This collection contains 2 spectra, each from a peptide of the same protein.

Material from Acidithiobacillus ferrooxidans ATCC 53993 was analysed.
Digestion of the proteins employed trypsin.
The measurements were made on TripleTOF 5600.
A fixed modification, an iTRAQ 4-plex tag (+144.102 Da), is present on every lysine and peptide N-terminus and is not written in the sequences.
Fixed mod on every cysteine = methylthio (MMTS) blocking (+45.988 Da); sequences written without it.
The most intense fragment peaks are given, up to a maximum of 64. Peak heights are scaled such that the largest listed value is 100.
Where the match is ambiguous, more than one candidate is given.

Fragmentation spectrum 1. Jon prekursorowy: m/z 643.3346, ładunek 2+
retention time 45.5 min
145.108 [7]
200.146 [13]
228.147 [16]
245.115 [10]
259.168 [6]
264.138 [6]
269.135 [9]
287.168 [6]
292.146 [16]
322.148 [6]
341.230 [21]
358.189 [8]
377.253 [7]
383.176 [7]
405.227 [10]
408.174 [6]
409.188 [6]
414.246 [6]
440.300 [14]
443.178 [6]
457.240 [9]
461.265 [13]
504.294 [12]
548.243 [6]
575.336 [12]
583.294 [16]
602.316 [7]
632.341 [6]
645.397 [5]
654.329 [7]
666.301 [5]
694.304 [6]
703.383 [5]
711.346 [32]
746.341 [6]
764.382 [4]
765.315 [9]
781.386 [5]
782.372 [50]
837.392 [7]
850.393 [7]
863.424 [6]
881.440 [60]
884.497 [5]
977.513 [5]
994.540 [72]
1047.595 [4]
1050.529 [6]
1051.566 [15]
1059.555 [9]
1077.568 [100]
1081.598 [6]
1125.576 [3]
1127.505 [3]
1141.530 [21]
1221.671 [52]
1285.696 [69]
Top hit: M(+15.99)IVAGASAYSR (0.99)
Matched peaks: y5 583.294, y6 654.329, y7 711.346, y8 782.372, y9 881.440, y10 994.540, b1 292.146, b2 405.227, b3 504.294, b4 575.336, b6 703.383, y7-NH3 694.304, y8-H2O 764.382, y8-NH3++ 383.176, y9-H2O 863.424, y10-NH3 977.513, b2-CH4SO 341.230, b3-CH4SO 440.300

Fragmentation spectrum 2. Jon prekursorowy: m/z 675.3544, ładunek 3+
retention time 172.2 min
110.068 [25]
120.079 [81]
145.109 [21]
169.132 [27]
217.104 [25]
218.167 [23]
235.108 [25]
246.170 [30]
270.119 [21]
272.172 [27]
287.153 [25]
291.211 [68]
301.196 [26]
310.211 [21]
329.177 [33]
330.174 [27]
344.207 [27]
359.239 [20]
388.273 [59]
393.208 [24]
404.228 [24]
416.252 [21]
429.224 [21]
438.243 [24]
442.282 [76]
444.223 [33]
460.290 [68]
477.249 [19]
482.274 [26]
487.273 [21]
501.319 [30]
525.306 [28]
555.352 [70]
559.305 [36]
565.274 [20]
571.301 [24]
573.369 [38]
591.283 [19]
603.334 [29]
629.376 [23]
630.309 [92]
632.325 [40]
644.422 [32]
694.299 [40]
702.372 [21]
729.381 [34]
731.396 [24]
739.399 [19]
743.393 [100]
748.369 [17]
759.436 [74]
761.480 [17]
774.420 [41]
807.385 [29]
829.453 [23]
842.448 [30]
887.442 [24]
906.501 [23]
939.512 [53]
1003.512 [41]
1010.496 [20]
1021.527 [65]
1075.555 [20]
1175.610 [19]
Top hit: TLTIADFDPVLWDAM(+15.99)R (0.99)
Matched peaks: y5 694.299, y6 807.385, y8 1003.512, b2 359.239, b3 460.290, b4 573.369, b5 644.422, b6 759.436, b7 906.501, b8 1021.527, y4-CH4SO 444.223, y7-CH4SO 842.448, b3-H2O 442.282, b4-H2O 555.352, internal-PVL 310.211, immonium F 120.079, tag ion 145.109

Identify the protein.
Serine hydroxymethyltransferase (glyA, B5ELV3).

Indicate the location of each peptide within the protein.
TLTIADFDPVLWDAMR (5-20), MIVAGASAYSR (170-180).

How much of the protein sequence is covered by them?
Out of 414 residues, 27; that is 7%.